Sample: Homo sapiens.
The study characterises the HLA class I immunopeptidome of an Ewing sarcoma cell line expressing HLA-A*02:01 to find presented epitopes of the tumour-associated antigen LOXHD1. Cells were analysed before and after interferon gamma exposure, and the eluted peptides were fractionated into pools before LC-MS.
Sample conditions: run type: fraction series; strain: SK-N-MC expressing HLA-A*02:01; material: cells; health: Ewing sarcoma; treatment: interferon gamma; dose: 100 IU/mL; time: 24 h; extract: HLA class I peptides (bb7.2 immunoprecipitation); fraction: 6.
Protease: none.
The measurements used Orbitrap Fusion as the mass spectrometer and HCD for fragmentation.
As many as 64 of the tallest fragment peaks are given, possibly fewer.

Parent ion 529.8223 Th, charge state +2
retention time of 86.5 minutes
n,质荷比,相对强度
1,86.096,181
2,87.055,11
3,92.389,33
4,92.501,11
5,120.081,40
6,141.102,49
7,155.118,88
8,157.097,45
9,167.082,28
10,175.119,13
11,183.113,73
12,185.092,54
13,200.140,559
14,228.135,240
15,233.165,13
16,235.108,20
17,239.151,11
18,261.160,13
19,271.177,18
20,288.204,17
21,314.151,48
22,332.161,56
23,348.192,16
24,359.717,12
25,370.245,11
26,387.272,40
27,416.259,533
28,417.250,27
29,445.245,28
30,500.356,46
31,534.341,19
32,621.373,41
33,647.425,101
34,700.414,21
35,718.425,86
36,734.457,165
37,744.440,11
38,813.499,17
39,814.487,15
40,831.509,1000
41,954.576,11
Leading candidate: NIPSFIVRL (prob. 99%)
Chemical formula: C50H83N13O12
Error: +1.5 ppm
Intensity explained: 87%
Bond coverage: 6 of 8
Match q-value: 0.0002
Protein match: Small ribosomal subunit protein uS4 (RPS9, P46781)
Species: Homo sapiens
Fragment ions: 86.096 [imm. L/I] | 87.055 [a1] | 120.081 [imm. F] | 157.097 [internal-PS-CO] | 167.082 [internal-PS-H2O] | 185.092 [internal-PS] | 200.140 [a2] | 228.135 [b2] | 233.165 [internal-FI-CO] | 235.108 [internal-SF] | 261.160 [internal-FI] | 271.177 [y2-NH3] | 288.204 [y2] | 314.151 [internal-PSF-H2O] | 332.161 [internal-PSF] | 348.192 [internal-SFI] | 370.245 [y3-NH3] | 387.272 [y3] | 416.259 [y7++] | 445.245 [internal-IPSF] | 500.356 [y4] | 647.425 [y5] | 700.414 [internal-PSFIVR] | 734.457 [y6] | 813.499 [y7-H2O] | 814.487 [y7-NH3] | 831.509 [y7]